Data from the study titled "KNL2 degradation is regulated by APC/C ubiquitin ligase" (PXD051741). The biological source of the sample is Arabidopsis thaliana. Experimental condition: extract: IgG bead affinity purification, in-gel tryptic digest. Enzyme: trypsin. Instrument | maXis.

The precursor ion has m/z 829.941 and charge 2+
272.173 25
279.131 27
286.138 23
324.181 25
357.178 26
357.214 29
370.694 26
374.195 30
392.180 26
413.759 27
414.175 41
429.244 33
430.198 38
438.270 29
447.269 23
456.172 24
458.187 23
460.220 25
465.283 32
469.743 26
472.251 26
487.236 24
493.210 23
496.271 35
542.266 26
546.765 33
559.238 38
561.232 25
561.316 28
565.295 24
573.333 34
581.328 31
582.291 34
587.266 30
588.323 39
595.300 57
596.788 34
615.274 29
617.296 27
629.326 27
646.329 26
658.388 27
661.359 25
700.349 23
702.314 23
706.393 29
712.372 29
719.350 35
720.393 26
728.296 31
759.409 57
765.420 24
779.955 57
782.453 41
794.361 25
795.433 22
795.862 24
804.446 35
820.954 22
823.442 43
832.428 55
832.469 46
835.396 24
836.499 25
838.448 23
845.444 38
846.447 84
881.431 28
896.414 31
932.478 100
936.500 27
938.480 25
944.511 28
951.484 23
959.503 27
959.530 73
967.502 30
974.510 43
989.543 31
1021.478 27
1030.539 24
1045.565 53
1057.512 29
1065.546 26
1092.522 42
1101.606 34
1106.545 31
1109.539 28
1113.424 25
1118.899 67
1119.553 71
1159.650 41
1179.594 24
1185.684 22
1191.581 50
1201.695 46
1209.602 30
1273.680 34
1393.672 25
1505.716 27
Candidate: LDGVDSLLSIVQM[+15.9949]PR
ID confidence: fairly confident, 90%
Modifications: oxidation on M13; Elemental formula: C71H123N19O24S; Calculated monoisotopic mass: 1657.8709 Da; Matched intensity: 14%; Cleavages seen: 8 of 14; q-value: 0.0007; Measured neutral mass: 1657.867 Da; Order not fixed by the main ion series: L1-G3, V4-D5, V11-M13, P14-R15
Labelled peaks: 846.447 [y7], 959.530 [y8], 759.409 [y6], 1159.650 [y10], 782.453 [y7-CH4SO], 587.266 [b6], 629.326 [y11-NH3 2+], 646.329 [y5], 272.173 [y2], 700.349 [b7], 286.138 [b3], 795.433 [b8-H2O]